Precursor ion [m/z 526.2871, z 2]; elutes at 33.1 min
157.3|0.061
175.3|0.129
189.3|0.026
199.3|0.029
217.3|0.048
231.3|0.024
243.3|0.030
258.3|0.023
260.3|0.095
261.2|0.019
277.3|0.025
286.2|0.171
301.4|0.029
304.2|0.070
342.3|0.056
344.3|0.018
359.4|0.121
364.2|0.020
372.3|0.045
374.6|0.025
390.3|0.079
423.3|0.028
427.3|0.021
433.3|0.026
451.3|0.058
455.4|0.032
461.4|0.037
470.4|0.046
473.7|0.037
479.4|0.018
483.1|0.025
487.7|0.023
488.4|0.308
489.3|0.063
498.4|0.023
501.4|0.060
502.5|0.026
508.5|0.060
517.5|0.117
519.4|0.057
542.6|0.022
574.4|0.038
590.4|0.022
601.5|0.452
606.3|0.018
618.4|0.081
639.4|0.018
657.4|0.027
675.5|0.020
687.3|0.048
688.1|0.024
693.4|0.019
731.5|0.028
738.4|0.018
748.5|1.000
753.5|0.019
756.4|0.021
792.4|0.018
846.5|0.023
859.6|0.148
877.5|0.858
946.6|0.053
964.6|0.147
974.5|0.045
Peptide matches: {"SSEFIEVLK": 0.99}
Molecular formula: C48H78N10O16 | Calculated mass: 1050.5597 Da | Precursor error: -0.1 ppm | Share of listed intensity explained: 77% | Bond coverage: 7 of 8 | Neutral mass: 1050.560 Da | Residues whose order the peaks leave open: L8-K9
Assigned peaks:
157.3|0.061 "b2-H2O"
175.3|0.129 "b2"
189.3|0.026 "?"
199.3|0.029 "?"
217.3|0.048 "?"
231.3|0.024 "?"
243.3|0.030 "y2-NH3"
258.3|0.023 "?"
260.3|0.095 "y2"
261.2|0.019 "?"
277.3|0.025 "?"
286.2|0.171 "b3-H2O"
301.4|0.029 "y5++"
304.2|0.070 "b3"
342.3|0.056 "y3-NH3"
344.3|0.018 "?"
359.4|0.121 "y3"
364.2|0.020 "?"
372.3|0.045 "?"
374.6|0.025 "?"
390.3|0.079 "?"
423.3|0.028 "a4"
427.3|0.021 "?"
433.3|0.026 "b4-H2O"
451.3|0.058 "b4"
455.4|0.032 "?"
461.4|0.037 "?"
470.4|0.046 "y4-H2O"
473.7|0.037 "?"
479.4|0.018 "?"
483.1|0.025 "?"
487.7|0.023 "?"
488.4|0.308 "y4"
489.3|0.063 "y4 iso1"
498.4|0.023 "?"
501.4|0.060 "?"
502.5|0.026 "?"
508.5|0.060 "?"
517.5|0.117 "p-H2O++"
519.4|0.057 "?"
542.6|0.022 "?"
574.4|0.038 "?"
590.4|0.022 "?"
601.5|0.452 "y5"
606.3|0.018 "?"
618.4|0.081 "?"
639.4|0.018 "?"
657.4|0.027 "?"
675.5|0.020 "b6-H2O"
687.3|0.048 "?"
688.1|0.024 "?"
693.4|0.019 "b6"
731.5|0.028 "y6-NH3"
738.4|0.018 "?"
748.5|1.000 "y6"
753.5|0.019 "?"
756.4|0.021 "?"
792.4|0.018 "b7"
846.5|0.023 "?"
859.6|0.148 "y7-H2O"
877.5|0.858 "y7"
946.6|0.053 "y8-H2O"
964.6|0.147 "y8"
974.5|0.045 "?"

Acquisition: Sample conditions: run type: fraction series; organism: Candidatus Nanohaloarchaeum antarcticus with Halorubrum lacusprofundi (enrichment co-culture); material: cells (whole cell protein extract); extract: SDS-PAGE gel slice, in-gel trypsin digest; fraction: gel slice below 52 kDa. The sample was digested using trypsin. Run on Orbitrap Fusion Lumos. The fragment scans are low resolution (about ±0.5 m/z).